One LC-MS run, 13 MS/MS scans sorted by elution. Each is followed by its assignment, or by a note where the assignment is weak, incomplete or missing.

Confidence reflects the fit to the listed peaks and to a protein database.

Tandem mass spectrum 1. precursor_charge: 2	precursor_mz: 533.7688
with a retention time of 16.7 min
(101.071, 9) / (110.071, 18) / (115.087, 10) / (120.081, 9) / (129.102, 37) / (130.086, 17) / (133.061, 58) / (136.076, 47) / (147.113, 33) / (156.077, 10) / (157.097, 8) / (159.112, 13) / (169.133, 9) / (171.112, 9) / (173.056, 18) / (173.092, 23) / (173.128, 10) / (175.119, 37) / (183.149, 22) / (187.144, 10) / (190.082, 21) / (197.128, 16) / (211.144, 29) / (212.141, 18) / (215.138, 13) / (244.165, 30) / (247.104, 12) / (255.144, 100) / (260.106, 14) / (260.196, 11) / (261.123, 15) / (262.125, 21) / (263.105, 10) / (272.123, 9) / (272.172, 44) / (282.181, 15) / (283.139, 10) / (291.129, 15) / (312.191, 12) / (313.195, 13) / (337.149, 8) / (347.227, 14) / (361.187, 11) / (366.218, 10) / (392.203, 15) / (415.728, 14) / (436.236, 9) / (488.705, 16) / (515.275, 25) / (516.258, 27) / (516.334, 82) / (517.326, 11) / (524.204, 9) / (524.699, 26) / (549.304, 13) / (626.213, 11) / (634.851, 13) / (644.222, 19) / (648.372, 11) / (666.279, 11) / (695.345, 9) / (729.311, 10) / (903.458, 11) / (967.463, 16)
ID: VGDM[Oxidation]VMATVK (probable)
Monoisotopic mass: 1065.5199 Da
Backbone bonds with an ion: 7 of 9
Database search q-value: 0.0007
Peak identities:
y1	147.113
y3	347.227
y5	549.304
y6	648.372
y9	967.463
b2	157.097
b3	272.123
y1-NH3	130.086
y9-CH4SO	903.458
a2	129.102

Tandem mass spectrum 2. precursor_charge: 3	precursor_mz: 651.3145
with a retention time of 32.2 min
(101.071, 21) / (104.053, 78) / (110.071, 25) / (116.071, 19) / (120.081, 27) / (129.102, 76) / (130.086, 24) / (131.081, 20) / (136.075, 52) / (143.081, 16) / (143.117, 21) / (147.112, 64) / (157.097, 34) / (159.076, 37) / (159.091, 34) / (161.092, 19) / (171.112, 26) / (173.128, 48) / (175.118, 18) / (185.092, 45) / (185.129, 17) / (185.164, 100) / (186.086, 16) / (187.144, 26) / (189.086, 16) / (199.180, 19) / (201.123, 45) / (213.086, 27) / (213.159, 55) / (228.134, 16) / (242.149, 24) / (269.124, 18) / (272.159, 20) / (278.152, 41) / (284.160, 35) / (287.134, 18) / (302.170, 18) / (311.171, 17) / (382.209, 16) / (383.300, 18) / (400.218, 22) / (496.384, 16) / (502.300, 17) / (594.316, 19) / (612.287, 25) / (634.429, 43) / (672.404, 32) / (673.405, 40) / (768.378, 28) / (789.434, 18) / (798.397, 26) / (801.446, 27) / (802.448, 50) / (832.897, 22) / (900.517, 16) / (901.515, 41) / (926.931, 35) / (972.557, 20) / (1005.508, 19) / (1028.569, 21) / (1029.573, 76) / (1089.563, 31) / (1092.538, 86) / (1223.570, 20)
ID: VGMEAAGIHETTYNSIMK (probable)
Monoisotopic mass: 1950.9179 Da
Backbone bonds with an ion: 7 of 17
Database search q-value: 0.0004
Peak identities:
y1	147.112
y2	278.152
y10	1223.570
y10 2+	612.287
y14 2+	768.378
y15 2+	832.897
y17 2+	926.931
b2	157.097
y1-NH3	130.086
a2	129.102
int(AGI)	242.149
imm M	104.053
imm H	110.071
imm Y	136.075

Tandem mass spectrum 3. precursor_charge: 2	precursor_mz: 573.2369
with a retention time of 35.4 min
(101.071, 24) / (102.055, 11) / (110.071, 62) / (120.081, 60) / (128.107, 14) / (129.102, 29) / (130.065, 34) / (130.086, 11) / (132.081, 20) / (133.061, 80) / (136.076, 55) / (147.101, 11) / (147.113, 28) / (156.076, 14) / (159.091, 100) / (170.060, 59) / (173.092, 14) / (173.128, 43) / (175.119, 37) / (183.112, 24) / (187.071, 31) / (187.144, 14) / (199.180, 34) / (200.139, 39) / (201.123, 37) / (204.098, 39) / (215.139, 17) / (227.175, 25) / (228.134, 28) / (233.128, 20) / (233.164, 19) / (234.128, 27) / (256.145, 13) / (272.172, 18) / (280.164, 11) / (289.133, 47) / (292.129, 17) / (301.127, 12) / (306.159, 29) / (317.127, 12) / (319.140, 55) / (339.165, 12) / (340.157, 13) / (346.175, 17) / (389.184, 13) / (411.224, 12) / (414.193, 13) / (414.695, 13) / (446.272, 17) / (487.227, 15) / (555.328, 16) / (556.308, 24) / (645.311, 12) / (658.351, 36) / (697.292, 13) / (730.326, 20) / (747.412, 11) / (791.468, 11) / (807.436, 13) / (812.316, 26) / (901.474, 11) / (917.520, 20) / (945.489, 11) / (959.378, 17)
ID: WFDTNYHY (likely)
Peak identities:
y2	319.140
y5	697.292
y6	812.316
y7	959.378
y2-H2O	301.127
a2	306.159
imm H	110.071
imm F	120.081
imm Y	136.076
imm W	159.091

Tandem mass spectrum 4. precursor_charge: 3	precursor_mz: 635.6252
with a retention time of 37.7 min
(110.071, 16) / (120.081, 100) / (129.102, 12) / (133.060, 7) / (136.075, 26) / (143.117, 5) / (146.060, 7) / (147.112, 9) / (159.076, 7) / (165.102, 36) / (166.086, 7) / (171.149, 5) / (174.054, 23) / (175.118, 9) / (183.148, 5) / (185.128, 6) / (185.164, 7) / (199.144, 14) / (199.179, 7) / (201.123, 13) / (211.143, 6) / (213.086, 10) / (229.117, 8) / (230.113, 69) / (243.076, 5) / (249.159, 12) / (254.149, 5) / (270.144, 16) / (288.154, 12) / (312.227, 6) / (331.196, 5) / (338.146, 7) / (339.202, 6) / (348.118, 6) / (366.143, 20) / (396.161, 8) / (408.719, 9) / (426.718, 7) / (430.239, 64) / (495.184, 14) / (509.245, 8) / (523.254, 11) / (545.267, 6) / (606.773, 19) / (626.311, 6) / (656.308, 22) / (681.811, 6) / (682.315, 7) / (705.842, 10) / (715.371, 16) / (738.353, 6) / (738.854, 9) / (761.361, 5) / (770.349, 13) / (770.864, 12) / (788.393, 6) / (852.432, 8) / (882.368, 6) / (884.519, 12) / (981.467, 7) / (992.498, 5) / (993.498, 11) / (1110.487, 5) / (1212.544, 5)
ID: FW[Dioxidation]EVVC[Carbamidomethyl]AEHGIDPTGR (probable)
Monoisotopic mass: 1903.8523 Da
Backbone bonds with an ion: 10 of 15
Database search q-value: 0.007
Peak identities:
y1	175.118
y4	430.239
y5	545.267
y7	715.371
y8	852.432
y8 2+	426.718
y9	981.467
y11	1212.544
y11 2+	606.773
y12 2+	656.308
y13 2+	705.842
b2	366.143
b3	495.184
y14-H2O 2+	761.361
a2	338.146
imm H	110.071
imm F	120.081

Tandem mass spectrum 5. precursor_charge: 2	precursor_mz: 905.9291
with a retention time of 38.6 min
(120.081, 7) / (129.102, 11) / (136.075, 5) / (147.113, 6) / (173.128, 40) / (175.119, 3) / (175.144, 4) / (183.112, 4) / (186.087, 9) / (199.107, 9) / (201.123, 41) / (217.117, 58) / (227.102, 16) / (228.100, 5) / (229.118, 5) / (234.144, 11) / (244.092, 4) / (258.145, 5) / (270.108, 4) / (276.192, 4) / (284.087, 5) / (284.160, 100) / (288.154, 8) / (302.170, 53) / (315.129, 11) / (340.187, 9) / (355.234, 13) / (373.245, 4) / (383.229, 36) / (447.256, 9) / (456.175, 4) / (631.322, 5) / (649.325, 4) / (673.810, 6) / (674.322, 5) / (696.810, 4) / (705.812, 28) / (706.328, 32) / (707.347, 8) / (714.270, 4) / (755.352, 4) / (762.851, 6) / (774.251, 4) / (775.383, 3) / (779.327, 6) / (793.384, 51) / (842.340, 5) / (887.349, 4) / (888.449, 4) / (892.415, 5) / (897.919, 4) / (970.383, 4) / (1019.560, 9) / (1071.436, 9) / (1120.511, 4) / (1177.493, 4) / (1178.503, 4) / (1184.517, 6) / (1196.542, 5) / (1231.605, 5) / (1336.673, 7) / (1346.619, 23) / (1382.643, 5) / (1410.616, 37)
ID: SLTVPELTQQM[Oxidation]W[Dioxidation]DSK (probable)
Monoisotopic mass: 1809.8455 Da
Backbone bonds with an ion: 10 of 14
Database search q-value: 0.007
Peak identities:
y1	147.113
y2	234.144
y5	714.270
y6	842.340
y7	970.383
y8	1071.436
y9	1184.517
y11	1410.616
y11 2+	705.812
y12 2+	755.352
b2	201.123
b3	302.170
y1-H2O	129.102
y2-NH3	217.117
y11-CH4SO	1346.619
y11-CH4SO 2+	673.810
y11-H2O 2+	696.810
b2-H2O	183.112
b3-H2O	284.160
b4-H2O	383.229
a2	173.128
int(PE-CO)	199.107
int(PE)	227.102
int(PEL)	340.187

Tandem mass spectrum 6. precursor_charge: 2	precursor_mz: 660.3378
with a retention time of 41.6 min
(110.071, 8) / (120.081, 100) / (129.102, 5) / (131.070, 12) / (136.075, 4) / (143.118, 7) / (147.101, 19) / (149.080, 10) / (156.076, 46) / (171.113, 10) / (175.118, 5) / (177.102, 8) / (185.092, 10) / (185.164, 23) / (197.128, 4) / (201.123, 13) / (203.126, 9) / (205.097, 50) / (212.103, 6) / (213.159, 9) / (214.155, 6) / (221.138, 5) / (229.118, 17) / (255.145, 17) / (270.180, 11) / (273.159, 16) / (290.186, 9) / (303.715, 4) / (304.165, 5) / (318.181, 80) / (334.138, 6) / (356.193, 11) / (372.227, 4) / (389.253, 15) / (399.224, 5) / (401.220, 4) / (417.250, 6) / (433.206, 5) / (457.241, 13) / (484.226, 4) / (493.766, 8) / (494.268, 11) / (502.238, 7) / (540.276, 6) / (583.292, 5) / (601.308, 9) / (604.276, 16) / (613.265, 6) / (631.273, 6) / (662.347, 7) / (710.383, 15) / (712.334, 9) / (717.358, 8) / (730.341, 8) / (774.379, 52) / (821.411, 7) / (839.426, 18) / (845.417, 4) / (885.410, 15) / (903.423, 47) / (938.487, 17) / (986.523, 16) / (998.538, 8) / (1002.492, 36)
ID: FGIVEGLM[Oxidation]TTVH (confident)
Monoisotopic mass: 1318.6591 Da
Backbone bonds with an ion: 10 of 11
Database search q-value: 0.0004
Peak identities:
y1	156.076
y2	255.145
y3	356.193
y4	457.241
y5	604.276
y6	717.358
y7	774.379
y8	903.423
y9	1002.492
b2	205.097
b3	318.181
b4	417.250
y5-CH4SO	540.276
y7-CH4SO	710.383
y8-CH4SO	839.426
y8-H2O	885.410
y9-CH4SO	938.487
b8-H2O	845.417
a2	177.102
a3	290.186
a4	389.253
int(GI-CO)	143.118
int(GI)	171.113
int(IV-CO)	185.164
int(TV)	201.123
int(IV)	213.159
int(VE)	229.118
int(GIV)	270.180
int(GIVE)	399.224
imm H	110.071
imm F	120.081

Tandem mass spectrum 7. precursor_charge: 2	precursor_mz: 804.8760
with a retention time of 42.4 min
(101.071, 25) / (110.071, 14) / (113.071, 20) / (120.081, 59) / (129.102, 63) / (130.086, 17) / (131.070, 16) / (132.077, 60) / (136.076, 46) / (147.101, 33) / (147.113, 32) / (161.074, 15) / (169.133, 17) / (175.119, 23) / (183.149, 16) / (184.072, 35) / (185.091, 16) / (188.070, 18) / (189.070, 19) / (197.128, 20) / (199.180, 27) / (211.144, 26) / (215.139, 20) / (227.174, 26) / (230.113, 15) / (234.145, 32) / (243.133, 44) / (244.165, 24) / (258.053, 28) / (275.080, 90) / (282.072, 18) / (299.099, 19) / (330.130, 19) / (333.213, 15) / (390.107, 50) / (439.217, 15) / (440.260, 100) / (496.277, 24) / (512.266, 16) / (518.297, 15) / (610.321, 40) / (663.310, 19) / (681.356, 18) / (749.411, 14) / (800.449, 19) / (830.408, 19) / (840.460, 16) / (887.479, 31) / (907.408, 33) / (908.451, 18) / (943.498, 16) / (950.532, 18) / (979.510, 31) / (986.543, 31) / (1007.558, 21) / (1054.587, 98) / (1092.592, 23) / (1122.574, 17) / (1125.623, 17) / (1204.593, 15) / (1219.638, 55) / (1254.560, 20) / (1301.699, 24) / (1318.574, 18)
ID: NC[Carbamidomethyl]DPDGPLMLYVSK (probable)
Monoisotopic mass: 1607.7324 Da
Backbone bonds with an ion: 9 of 13
Peak identities:
y1	147.113
y2	234.145
y3	333.213
y4	496.277
y8	950.532
y9	1007.558
y10	1122.574
y11	1219.638
y11 2+	610.321
b2	275.080
b3	390.107
y1-H2O	129.102
y1-NH3	130.086
b2-NH3	258.053
imm Y	136.076

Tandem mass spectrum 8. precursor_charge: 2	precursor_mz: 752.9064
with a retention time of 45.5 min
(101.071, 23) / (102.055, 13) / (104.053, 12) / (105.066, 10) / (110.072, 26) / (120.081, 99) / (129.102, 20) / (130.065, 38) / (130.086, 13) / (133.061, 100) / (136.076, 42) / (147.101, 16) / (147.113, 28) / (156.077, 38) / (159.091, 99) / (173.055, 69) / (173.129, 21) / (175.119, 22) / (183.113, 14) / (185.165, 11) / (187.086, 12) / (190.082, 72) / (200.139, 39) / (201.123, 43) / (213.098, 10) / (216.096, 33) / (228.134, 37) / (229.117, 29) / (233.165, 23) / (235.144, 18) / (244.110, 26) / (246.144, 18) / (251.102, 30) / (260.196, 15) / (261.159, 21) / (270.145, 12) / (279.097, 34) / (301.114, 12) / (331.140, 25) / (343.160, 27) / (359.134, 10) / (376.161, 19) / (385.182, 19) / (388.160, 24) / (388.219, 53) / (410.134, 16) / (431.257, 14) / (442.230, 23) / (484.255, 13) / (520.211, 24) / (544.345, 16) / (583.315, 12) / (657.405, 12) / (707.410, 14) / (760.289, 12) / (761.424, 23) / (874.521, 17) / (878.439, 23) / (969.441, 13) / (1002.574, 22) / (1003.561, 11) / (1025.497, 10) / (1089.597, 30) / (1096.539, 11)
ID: ISSQSGAIC[Carbamidomethyl]LDILK (probable)
Monoisotopic mass: 1503.7967 Da
Backbone bonds with an ion: 6 of 13
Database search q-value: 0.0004
Peak identities:
y1	147.113
y2	260.196
y6	761.424
y9	1002.574
y10	1089.597
b2	201.123
y1-H2O	129.102
y1-NH3	130.086
b2-H2O	183.113
b3-H2O	270.145
a2	173.129
imm Q	101.071

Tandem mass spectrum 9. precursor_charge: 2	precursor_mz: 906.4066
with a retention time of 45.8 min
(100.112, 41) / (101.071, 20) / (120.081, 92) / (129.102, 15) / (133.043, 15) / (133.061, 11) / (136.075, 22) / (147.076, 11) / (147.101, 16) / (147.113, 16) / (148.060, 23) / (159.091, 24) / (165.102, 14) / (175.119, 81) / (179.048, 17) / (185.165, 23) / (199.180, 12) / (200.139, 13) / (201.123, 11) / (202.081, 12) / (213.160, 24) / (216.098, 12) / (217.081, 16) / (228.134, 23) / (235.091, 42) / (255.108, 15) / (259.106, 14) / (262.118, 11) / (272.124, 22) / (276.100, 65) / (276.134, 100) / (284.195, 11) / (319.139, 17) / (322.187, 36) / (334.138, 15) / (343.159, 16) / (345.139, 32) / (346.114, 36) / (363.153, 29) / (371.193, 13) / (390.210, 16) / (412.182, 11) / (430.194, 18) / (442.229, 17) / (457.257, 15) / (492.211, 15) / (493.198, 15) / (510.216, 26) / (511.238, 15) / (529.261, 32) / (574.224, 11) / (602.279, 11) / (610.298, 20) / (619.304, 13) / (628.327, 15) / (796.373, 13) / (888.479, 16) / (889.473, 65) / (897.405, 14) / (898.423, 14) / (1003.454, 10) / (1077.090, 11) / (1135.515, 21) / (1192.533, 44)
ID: ANC[Carbamidomethyl]IDSTVAAEAVFQSE (probable)
Monoisotopic mass: 1810.8043 Da
Backbone bonds with an ion: 7 of 16
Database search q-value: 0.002
Peak identities:
y1	148.060
y2	235.091
y3	363.153
y4	510.216
b3	346.114
b5	574.224
b10	1003.454
y2-H2O	217.081
y3-H2O	345.139
y4-H2O	492.211
y4-NH3	493.198
precursor-H2O 2+	897.405
int(AAE)	272.124
int(AAEA)	343.159
int(VAAE)	371.193
imm Q	101.071
imm F	120.081
imm C(cam)	133.043

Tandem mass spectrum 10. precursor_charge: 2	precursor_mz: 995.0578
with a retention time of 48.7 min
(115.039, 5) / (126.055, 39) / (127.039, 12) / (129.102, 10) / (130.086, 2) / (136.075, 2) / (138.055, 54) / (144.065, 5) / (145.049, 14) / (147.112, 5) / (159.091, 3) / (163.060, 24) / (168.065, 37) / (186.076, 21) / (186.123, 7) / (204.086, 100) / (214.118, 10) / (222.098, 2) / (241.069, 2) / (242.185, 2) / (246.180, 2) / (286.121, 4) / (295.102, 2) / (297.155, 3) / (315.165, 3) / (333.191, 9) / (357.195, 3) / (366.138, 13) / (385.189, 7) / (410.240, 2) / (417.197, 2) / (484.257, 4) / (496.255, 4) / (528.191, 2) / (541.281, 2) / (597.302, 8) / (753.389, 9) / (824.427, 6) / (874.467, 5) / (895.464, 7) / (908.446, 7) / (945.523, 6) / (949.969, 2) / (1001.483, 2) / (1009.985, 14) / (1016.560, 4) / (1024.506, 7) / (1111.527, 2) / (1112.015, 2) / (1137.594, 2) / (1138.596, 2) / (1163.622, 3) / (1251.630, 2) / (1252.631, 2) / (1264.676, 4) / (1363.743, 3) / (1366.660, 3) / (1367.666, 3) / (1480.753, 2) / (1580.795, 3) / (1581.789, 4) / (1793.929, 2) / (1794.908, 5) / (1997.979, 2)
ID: IKPGMVVTFAPTGLTTEVK (probable)
Monoisotopic mass: 1988.1016 Da
Backbone bonds with an ion: 8 of 18
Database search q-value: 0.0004
Peak identities:
y1	147.112
y2	246.180
y9	945.523
y10	1016.560
y11	1163.622
y12	1264.676
y13	1363.743
y17 2+	874.467
b2	242.185
y1-H2O	129.102
y1-NH3	130.086

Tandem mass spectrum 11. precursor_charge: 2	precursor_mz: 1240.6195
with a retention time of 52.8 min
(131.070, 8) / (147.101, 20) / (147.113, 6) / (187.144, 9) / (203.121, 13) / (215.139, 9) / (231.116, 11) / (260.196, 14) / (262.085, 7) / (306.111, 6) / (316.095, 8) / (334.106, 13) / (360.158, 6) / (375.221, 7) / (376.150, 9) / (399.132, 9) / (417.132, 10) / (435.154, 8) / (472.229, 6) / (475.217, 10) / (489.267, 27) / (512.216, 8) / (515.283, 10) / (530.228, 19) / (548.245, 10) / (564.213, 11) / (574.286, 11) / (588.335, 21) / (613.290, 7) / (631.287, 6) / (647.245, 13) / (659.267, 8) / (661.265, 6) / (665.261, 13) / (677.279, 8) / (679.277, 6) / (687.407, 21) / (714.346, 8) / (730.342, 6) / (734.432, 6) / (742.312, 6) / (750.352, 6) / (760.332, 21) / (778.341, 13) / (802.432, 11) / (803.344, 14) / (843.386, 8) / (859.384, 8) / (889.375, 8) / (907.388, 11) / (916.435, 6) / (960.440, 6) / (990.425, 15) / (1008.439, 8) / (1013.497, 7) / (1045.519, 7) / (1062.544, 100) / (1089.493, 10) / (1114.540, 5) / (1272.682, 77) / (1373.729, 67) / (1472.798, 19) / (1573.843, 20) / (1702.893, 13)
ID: MVEGM[Oxidation]TLETVTPIPYDVVNDLK (probable)
Monoisotopic mass: 2479.2226 Da
Backbone bonds with an ion: 17 of 21
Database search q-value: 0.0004
Peak identities:
y1	147.113
y2	260.196
y3	375.221
y4	489.267
y5	588.335
y6	687.407
y7	802.432
y9	1062.544
y11	1272.682
y12	1373.729
y13	1472.798
y14	1573.843
y15	1702.893
b2	231.116
b3	360.158
b5	564.213
b6	665.261
b7	778.341
b8	907.388
b9	1008.439
y9-NH3	1045.519
b7-CH4SO	714.346
b7-H2O	760.332
b8-CH4SO	843.386
b8-H2O	889.375
b9-H2O	990.425
b10-H2O	1089.493
a2	203.121
a7	750.352
int(TL-CO)	187.144
int(TL)	215.139
int(GM[Oxidation]T)	306.111
int(EGM[Oxidation]-H2O)	316.095
int(EGM[Oxidation])	334.106
int(PYD)	376.150
int(EGM[Oxidation]T)	435.154
int(PYDV)	475.217
int(PYDVV)	574.286

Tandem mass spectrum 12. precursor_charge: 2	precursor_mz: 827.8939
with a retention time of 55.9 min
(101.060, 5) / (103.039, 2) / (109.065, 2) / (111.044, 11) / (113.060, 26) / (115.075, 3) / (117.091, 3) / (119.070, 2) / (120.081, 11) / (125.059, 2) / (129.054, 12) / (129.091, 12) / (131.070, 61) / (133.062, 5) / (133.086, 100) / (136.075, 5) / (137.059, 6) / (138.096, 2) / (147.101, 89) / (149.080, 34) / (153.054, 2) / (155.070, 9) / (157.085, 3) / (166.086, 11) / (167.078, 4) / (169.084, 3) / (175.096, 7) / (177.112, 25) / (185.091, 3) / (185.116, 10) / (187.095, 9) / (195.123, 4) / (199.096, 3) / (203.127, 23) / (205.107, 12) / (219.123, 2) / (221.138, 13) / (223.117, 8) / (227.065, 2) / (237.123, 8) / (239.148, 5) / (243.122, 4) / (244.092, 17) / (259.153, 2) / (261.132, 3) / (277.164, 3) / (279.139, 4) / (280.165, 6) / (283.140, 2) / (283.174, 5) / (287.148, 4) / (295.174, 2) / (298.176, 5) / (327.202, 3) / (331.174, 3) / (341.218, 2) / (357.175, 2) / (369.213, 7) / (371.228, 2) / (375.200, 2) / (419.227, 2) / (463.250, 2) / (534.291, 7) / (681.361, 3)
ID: DQIGSFYYFPSLAF (likely)
Peak identities:
y1	166.086
y2	237.123
y5	534.291
y6	681.361
b2	244.092
b3	357.175
y4-H2O	419.227
b2-NH3	227.065
imm F	120.081
imm Y	136.075

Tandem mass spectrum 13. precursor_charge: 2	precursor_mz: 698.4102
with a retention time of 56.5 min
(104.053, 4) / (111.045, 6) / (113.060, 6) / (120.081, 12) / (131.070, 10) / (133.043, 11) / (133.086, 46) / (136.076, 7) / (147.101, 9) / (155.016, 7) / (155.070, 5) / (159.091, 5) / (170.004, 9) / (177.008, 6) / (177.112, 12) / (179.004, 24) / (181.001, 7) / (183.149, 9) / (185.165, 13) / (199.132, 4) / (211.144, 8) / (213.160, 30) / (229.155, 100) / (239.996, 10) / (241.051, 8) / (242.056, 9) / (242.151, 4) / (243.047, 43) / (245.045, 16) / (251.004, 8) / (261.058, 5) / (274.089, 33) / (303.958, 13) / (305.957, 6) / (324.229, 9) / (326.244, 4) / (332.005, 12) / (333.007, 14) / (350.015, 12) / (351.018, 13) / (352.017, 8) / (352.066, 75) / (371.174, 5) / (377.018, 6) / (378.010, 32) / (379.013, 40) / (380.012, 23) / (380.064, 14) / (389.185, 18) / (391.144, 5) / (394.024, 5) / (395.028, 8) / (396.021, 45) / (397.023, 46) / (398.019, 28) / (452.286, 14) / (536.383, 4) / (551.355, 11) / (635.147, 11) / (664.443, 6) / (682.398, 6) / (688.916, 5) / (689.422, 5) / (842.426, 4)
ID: LVIPILQVMC[Carbamidomethyl]PL (likely)
Peak identities:
y2	229.155
y3	389.185
b2	213.160
b3	326.244
b5	536.383
y2-H2O	211.144
y3-H2O	371.174
a2	185.165
imm M	104.053
imm C(cam)	133.043

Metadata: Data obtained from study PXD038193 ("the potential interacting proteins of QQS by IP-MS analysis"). Species: Arabidopsis thaliana. The study looks for proteins that interact with QQS in Arabidopsis anthers at flower stages 12-15. Anthers from plants overexpressing tagged QQS (35S:QQS-Flag or 35S:QQS-GFP) and from wild type were immunoprecipitated with anti-FLAG or anti-GFP and analysed by MS. Wild type serves as the background control for each tag. Sample conditions: material: anthers; time: flower stage 12-15; genotype: QQS overexpression (35S:QQS-GFP); extract: anti-GFP immunoprecipitation. Cleaved with trypsin. Measured on LTQ (HCD).